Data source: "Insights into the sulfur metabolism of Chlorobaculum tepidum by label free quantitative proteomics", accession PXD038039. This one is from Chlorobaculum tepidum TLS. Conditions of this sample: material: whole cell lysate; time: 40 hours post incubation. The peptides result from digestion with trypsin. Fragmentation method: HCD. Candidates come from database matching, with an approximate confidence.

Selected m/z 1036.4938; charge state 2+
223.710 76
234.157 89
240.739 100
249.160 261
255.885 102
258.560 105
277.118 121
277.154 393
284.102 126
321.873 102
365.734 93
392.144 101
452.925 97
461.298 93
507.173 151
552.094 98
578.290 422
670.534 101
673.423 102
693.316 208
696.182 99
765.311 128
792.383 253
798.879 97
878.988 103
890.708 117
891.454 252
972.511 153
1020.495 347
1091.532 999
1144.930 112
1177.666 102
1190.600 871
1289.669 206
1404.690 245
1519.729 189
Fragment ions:
578.290 → y5
693.316 → y6
792.383 → y7
891.454 → y8
1020.495 → y9
1091.532 → y10
1190.600 → y11
1289.669 → y12
1404.690 → y13
1519.729 → y14
277.154 → b2
765.311 → b6-18
249.160 → a2
277.118 → internal-FE
392.144 → internal-FED
507.173 → internal-FEDD
First choice: IYFEDDVVAEVVDNTTSR 99%
Modifications: none
Calculated monoisotopic mass: 2070.9746 Da
Precursor error: -0.7 ppm
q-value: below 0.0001
From protein: S-adenosylmethionine:tRNA ribosyltransferase-isomerase (queA-2, Q8KCU4)
Residues the ladder does not order: I1-Y2, F3-E4, N14-R18